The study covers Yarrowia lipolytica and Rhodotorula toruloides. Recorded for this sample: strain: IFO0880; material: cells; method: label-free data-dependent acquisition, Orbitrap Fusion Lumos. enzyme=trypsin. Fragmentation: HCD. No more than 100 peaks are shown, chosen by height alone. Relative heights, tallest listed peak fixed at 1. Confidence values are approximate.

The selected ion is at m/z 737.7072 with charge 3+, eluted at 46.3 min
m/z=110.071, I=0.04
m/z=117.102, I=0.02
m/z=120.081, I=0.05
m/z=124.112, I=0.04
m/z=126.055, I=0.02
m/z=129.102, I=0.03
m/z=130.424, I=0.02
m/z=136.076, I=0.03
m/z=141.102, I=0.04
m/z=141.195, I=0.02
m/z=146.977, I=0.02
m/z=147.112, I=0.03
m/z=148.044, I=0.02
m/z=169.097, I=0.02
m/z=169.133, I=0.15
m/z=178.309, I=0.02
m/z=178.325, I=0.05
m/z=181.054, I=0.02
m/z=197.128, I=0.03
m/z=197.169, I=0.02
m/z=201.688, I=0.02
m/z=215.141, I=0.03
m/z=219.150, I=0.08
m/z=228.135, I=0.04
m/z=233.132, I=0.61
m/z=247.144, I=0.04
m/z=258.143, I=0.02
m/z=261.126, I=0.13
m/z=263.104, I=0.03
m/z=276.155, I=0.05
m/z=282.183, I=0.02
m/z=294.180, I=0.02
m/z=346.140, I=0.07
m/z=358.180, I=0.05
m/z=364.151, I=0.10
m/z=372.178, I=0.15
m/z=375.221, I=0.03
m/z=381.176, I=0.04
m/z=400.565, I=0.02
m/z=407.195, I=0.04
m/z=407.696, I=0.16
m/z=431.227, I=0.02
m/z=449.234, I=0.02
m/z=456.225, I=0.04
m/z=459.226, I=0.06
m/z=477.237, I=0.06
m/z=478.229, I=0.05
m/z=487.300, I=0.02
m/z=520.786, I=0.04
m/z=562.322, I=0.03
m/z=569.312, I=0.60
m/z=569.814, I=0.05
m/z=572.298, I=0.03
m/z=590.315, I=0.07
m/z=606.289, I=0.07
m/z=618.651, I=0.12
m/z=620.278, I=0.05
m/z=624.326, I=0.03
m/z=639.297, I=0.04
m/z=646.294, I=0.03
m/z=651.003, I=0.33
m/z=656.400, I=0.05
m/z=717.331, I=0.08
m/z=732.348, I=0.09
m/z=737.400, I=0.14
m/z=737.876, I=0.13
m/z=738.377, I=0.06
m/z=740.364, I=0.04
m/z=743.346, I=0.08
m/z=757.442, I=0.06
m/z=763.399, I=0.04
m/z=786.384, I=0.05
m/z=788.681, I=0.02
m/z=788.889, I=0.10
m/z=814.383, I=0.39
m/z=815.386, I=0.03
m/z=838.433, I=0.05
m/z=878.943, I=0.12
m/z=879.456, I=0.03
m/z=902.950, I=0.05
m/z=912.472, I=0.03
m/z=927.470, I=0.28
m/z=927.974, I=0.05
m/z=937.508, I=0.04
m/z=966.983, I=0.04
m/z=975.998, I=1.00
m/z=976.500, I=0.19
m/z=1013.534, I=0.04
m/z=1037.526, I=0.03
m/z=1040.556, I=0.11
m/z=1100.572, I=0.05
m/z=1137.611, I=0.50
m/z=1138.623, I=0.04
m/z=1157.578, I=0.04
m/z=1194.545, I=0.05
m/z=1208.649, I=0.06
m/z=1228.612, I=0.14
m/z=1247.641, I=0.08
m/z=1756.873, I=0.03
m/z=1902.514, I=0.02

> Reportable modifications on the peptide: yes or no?
Yes. The peptide carries the following: oxidation on M1.

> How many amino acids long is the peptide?
21 residues.

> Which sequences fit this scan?
M[Oxidation]LPPPDAQHAPPADTPAIVEK
How sure: high

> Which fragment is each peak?
ion	m/z
y19++	975.998
a2	233.132
y11++	569.312
y11	1137.611
y19+++	651.003
y18++	927.470
y19++ isotope	976.500
b2	261.126
y18+++	618.651
y17++	878.943
y10	1040.556
PPPDAQ internal	606.289
y7	757.442
y12	1208.649
PPPDA internal	478.229
y18++ isotope	927.974
y6	656.400
PDAQHA internal	620.278
y11++ isotope	569.814
y2	276.155
b3	358.180
imm(H)	110.071
y11 isotope	1138.623
y10++	520.786
y19-H2O++	966.983
AP-CO internal	141.102
PPDA internal	381.176
y1	147.112
y3	375.221
PPDAQH internal	646.294
b2-CH4SO	197.128
y1-H2O	129.102
y17	1756.873
b3-CH4SO	294.180
AP internal	169.097
y2-H2O	258.143